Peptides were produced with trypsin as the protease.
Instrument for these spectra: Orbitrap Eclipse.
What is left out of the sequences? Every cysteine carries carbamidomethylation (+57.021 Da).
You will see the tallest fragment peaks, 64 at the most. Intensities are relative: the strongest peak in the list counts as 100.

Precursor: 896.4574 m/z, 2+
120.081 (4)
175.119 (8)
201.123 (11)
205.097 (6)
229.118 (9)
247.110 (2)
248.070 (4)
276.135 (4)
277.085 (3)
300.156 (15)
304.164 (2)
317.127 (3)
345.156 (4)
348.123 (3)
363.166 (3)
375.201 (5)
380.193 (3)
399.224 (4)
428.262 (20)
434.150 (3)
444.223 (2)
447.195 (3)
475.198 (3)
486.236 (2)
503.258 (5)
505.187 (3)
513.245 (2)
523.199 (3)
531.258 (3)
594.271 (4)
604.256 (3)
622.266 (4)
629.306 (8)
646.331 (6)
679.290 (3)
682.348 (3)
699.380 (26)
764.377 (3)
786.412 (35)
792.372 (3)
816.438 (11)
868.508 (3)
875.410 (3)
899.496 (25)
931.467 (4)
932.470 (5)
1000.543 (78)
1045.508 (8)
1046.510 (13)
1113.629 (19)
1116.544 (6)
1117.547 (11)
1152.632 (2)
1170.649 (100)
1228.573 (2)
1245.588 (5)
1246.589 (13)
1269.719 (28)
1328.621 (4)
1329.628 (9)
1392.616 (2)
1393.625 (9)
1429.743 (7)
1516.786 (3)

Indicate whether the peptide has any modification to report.
None to report.

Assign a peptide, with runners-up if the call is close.
FGASCVGITLSPVQAER
P(correct): 0.99

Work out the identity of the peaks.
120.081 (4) [immonium F]
175.119 (8) [y1]
201.123 (11) [int. LS]
205.097 (6) [b2]
229.118 (9) [?]
247.110 (2) [?]
248.070 (4) [int. SC]
276.135 (4) [b3]
277.085 (3) [?]
300.156 (15) [?]
304.164 (2) [y2]
317.127 (3) [int. CVG]
345.156 (4) [b4-H2O]
348.123 (3) [?]
363.166 (3) [b4]
375.201 (5) [y3]
380.193 (3) [?]
399.224 (4) [int. TLSP]
428.262 (20) [?]
434.150 (3) [?]
444.223 (2) [?]
447.195 (3) [?]
475.198 (3) [?]
486.236 (2) [y4-NH3]
503.258 (5) [y4]
505.187 (3) [b5-H2O]
513.245 (2) [?]
523.199 (3) [b5]
531.258 (3) [?]
594.271 (4) [a6]
604.256 (3) [b6-H2O]
622.266 (4) [b6]
629.306 (8) [?]
646.331 (6) [?]
679.290 (3) [b7]
682.348 (3) [y6-NH3]
699.380 (26) [y6]
764.377 (3) [a8]
786.412 (35) [y7]
792.372 (3) [b8]
816.438 (11) [?]
868.508 (3) [?]
875.410 (3) [b9-H2O]
899.496 (25) [y8]
931.467 (4) [?]
932.470 (5) [?]
1000.543 (78) [y9]
1045.508 (8) [?]
1046.510 (13) [?]
1113.629 (19) [y10]
1116.544 (6) [?]
1117.547 (11) [?]
1152.632 (2) [y11-H2O]
1170.649 (100) [y11]
1228.573 (2) [?]
1245.588 (5) [?]
1246.589 (13) [?]
1269.719 (28) [y12]
1328.621 (4) [?]
1329.628 (9) [?]
1392.616 (2) [?]
1393.625 (9) [?]
1429.743 (7) [y13]
1516.786 (3) [y14]

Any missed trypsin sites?
There are none.

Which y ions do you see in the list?
y1, y2, y3, y4, y6, y7, y8, y9, y10, y11, y12, y13 and y14.